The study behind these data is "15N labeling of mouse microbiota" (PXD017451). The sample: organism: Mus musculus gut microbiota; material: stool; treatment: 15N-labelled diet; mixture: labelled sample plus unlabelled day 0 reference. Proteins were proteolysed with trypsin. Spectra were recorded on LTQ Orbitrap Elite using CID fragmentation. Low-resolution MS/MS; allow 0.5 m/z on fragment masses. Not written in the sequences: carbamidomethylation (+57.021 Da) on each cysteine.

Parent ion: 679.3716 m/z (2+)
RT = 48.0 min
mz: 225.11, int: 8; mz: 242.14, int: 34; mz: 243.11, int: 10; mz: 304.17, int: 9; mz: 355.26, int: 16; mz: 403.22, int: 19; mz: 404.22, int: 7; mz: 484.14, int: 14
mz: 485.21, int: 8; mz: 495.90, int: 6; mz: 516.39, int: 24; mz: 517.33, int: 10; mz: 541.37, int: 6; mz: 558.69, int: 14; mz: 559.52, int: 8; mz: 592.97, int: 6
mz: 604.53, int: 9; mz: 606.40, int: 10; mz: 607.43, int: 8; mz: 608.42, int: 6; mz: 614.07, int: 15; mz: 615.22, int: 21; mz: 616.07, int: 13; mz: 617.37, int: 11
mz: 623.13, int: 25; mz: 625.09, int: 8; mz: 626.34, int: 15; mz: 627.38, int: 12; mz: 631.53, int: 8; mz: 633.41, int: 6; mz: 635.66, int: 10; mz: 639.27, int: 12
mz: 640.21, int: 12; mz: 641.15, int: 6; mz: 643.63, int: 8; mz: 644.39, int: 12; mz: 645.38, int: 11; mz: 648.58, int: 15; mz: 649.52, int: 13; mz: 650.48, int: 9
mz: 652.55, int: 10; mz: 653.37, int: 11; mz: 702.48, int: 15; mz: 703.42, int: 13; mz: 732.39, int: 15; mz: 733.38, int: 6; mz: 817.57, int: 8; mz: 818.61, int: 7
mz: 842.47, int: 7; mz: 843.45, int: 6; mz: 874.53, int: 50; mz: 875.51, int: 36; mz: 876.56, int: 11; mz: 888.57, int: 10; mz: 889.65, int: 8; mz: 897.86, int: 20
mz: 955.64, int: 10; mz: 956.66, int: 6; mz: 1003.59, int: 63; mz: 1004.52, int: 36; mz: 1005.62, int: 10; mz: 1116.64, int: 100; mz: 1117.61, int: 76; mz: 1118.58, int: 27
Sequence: IQIEGDSVIVER
Reliability: very high
Mods: none | Theoretical neutral mass: 1356.7249 Da | Explained intensity: 52% | Bonds covered: 9 of 11 | Neutral mass: 1356.729 Da | Order not shown by the fragments: S7-V8, E11-R12
Fragment matches:
225.11	b2-NH3
242.14	b2
304.17	y2
355.26	b3
403.22	y3
516.39	y4
517.33	y4 iso1
541.37	b5
623.13	y11²⁺
639.27	b6-NH3
702.48	y6
817.57	y7
842.47	b8
874.53	y8
955.64	b9
956.66	b9 iso1
1003.59	y9
1004.52	y9 iso1
1116.64	y10
1117.61	y10 iso1